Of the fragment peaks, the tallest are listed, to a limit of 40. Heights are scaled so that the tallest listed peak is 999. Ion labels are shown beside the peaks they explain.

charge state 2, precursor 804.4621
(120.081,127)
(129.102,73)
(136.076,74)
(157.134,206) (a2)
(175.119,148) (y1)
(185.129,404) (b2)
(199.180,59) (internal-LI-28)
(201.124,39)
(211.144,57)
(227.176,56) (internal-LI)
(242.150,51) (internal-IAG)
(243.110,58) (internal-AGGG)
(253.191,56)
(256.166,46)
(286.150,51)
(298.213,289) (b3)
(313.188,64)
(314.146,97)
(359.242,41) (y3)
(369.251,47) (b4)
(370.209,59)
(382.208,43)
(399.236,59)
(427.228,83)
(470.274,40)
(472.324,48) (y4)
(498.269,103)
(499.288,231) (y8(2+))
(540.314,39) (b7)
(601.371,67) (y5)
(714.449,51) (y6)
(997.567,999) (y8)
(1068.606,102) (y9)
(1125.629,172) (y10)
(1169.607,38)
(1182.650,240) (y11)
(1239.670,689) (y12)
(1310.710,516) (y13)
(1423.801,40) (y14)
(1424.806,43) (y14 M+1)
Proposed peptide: ALIAGGGAPE(cam)IELALR
ID confidence: 0.75
Not ruled out: other - 0.25
Measured neutral mass: 1606.910 Da

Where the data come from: The biological source of the sample is Homo sapiens. Sample details: material: cells; extract: anti-Flag immunoprecipitation. Cleaved with trypsin. Fragmentation: HCD; instrument: Q Exactive HF.